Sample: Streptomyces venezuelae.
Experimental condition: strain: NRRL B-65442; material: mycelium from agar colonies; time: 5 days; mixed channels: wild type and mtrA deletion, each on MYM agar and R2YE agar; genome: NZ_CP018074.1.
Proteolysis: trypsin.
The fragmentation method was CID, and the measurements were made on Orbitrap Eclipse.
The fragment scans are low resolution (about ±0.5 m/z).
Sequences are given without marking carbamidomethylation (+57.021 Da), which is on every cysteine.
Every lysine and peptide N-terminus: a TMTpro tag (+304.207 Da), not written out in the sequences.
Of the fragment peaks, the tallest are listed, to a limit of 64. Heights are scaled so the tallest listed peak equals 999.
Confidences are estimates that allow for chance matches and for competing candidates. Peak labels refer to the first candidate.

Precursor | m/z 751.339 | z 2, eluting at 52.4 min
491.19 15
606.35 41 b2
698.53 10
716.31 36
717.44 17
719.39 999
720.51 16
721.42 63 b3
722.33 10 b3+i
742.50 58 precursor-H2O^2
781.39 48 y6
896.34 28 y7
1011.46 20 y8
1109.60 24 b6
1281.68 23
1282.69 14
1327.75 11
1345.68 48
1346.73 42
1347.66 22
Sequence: WDDCVEM[Oxidation]AR (90%)
Calculated monoisotopic mass: 1500.6662 Da
Backbone bonds with an ion: 4 of 8
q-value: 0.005
Species: Streptomyces venezuelae
Order not shown by the fragments: C4-E6, M7-R9